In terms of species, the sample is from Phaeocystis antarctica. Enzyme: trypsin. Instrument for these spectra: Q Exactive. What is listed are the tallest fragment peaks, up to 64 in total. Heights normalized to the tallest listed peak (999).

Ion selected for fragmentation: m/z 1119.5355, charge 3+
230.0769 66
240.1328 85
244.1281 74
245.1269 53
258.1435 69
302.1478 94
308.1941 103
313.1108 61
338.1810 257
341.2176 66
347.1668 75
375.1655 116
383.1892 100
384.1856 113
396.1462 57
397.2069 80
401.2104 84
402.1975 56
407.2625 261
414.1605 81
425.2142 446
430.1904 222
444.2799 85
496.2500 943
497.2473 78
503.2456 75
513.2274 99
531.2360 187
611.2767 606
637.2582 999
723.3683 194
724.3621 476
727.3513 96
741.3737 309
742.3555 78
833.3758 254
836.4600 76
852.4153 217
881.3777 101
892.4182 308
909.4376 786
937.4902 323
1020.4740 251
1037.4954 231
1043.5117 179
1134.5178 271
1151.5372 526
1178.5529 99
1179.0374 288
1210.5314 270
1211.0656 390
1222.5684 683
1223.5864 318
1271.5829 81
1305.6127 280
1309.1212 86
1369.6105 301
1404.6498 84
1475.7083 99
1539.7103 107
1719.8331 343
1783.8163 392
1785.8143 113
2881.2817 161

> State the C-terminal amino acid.
Arginine, written R.

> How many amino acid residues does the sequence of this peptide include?
32 residues in total.

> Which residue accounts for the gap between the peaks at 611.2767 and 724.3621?
The peaks are 113.0854 apart, matching leucine or isoleucine (L/I) with residue mass 113.0841.

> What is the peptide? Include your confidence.
ADSGVTPLPVPGGYFDPFGLM(ox)ANQGQIDASYR
Certainty: 99%

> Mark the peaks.
338.1810  y2
425.2142  y3
496.2500  y4
611.2767  y5
724.3621  y6
852.4153  y7
909.4376  y8
1037.4954  y9
1151.5372  y10
1222.5684  y11
1369.6105  y12
1539.7103  y14
1783.8163  y16
892.4182  y16^2
1210.5314  y22^2
430.1904  b5
531.2360  b6
741.3737  b8
937.4902  b10
1020.4740  y9-17
1134.5178  y10-17
1305.6127  y12-64
1475.7083  y14-64
1719.8331  y16-64
1178.5529  y22-64^2
1404.6498  y26-18^2
313.1108  b4-18
513.2274  b6-18
723.3683  b8-18
402.1975  a5
503.2456  a6
240.1328  int. GVT-18
244.1281  int. SGV
245.1269  int. PF
258.1435  int. GVT
302.1478  int. PFG
308.1941  int. PLP
375.1655  int. PGGY
407.2625  int. PLPV
637.2582  int. PGGYFD

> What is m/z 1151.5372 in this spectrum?
The peak at m/z 1151.5372 is the ion y10, which here means the last 10 residues (NQGQIDASYR), charge 1+.

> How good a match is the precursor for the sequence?
The theoretical m/z is 1119.5346, which gives an error of +0.8 ppm.